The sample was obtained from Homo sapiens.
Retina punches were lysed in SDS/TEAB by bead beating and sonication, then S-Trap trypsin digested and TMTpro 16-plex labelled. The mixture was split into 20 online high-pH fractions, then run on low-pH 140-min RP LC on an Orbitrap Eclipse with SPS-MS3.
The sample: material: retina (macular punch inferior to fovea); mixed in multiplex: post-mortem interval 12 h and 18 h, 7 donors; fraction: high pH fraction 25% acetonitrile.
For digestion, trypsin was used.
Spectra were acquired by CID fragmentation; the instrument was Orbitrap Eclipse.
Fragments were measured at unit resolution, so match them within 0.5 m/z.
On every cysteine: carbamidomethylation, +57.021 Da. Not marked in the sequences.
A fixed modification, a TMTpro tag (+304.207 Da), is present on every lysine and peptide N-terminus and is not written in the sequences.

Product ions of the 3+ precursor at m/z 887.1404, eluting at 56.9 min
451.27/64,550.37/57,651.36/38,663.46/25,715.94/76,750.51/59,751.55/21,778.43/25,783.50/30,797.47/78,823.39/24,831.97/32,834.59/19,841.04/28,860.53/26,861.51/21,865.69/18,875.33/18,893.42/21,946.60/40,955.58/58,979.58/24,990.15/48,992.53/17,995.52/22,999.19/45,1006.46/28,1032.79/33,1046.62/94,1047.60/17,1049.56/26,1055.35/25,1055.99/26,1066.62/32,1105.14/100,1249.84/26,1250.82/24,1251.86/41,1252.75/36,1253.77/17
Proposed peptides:
1. IVSSSDVGHDEYSTQSLVK (99%)
Elemental formula: C103[13C]14H189N25[15N]4O40; Matched intensity: 74%; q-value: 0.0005; Protein: Spectrin beta chain, non-erythrocytic 1 (SPTBN1, Q01082); Protein positions: 766-784; Observed mass: 2658.399 Da
Ions assigned: y1+ (451.27), y2+ (550.37), b10++ (651.36), y3+ (663.46), b11++ (715.94), y4+ (750.51), y4+ M+1 (751.55), b5+ (778.43), b12++ (797.47), b13-H2O++ (831.97), y12++ (834.59), b13++ (841.04), y5-H2O+ (860.53), b6+ (893.42), b15-H2O++ (946.60), b15++ (955.58), y6+ (979.58), b16-H2O++ (990.15), b7+ (992.53), b16++ (999.19), b17-H2O++ (1046.62), b8+ (1049.56), b17++ (1055.99), y7+ (1066.62), b18++ (1105.14)